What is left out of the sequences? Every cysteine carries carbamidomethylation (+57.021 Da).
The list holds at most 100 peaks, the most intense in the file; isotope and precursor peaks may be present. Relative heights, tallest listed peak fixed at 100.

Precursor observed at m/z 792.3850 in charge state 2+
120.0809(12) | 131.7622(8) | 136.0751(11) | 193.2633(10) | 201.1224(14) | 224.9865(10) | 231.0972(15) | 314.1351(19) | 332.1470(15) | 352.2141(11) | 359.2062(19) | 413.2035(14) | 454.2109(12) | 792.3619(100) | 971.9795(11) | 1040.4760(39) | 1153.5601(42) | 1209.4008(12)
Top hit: TETVLTELNECFK
Chance of being right: 0.90
Elemental formula: C68H110N16O25S
Monoisotopic mass: 1582.7549 Da
Precursor error: +0.4 ppm
Matched intensity: 49%
Bonds covered: 5 of 12
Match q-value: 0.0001
Neutral mass: 1582.755 Da
Assigned peaks:
ion	m/z
Imm-F	120.0809
int TV	201.1224
b2+	231.0972
b3-H2O+	314.1351
b3+	332.1470
b4-H2O+	413.2035
y3+	454.2109
y8+	1040.4760
y9+	1153.5601

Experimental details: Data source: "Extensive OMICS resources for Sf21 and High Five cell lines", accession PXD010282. Species in the dataset: Spodoptera frugiperda and Trichoplusia ni. Experimental condition: strain: High Five; material: cells; extract: tryptic peptides, high pH reversed-phase prefractionated; method: MaxQuant Andromeda peak list, HCD FTMS. The proteins had been digested by trypsin. Processing: isotope clusters collapsed and converted to charge 1; other peaks left as measured.